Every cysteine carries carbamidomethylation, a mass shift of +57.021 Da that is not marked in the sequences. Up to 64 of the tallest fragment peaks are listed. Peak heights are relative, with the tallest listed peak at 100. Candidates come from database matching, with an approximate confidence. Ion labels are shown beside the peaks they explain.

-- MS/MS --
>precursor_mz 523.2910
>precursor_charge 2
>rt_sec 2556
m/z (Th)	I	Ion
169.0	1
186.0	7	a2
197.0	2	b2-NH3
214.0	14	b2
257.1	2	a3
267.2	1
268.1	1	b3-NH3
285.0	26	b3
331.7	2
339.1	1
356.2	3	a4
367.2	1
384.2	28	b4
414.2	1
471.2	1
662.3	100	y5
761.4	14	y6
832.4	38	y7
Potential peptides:
  NVAVPLYNR, probable
Modified residues: none
Formula: C47H76N14O13
Calculated monoisotopic mass: 1044.5716 Da
Mass error: -4.0 ppm
Matched intensity: 96%
Bonds covered: 3 of 8
Stretches of unproven order: N1-V2, P5-R9

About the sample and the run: Proteolysis: trypsin. Fragment spectra were generated by CID and measured on LTQ Orbitrap Elite. Fragment masses are of low resolution, good to about 0.5 m/z.